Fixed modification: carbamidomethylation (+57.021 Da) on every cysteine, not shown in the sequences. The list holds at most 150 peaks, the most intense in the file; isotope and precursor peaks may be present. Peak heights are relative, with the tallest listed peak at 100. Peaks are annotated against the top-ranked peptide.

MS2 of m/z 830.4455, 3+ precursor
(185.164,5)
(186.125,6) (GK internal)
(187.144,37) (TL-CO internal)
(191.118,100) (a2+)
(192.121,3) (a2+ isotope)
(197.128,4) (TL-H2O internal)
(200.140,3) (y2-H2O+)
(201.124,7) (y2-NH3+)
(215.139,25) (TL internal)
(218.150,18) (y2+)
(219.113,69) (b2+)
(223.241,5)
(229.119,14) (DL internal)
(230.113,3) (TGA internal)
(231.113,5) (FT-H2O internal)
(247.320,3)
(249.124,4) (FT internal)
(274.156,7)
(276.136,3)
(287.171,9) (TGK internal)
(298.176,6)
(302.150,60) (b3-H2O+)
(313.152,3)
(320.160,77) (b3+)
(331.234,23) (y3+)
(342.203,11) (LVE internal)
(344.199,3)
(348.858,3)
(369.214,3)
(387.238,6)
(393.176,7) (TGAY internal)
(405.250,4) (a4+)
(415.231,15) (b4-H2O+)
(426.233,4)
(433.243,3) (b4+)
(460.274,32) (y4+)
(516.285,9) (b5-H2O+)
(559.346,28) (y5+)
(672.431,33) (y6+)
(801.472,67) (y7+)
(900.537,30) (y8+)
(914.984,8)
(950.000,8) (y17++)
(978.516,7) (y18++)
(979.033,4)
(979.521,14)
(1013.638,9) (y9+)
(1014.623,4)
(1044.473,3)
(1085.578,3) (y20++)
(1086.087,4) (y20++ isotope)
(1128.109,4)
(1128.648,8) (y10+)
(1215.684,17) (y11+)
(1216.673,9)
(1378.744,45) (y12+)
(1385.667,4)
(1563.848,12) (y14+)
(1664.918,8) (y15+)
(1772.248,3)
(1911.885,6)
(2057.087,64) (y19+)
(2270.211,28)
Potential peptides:
#1 AFTLTGAYTGKYSDLVELVELAK, secure, 99%
Mods: none | Monoisotopic mass: 2488.3101 Da | Precursor mass error: +1.8 ppm | Explained intensity: 87% | Species: Nitrososphaera viennensis | Neutral mass: 2488.315 Da

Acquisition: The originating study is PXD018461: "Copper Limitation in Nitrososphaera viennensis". The origin of the sample is Nitrososphaera viennensis EN76. Conditions of this sample: strain: EN76; material: cells; treatment: copper limitation (TETA chelator); time: 13 days; extract: TRIzol protein extract. Protease used: trypsin. Instrument of acquisition: Q Exactive Plus. The software merged each recognised isotope cluster into one peak at charge 1.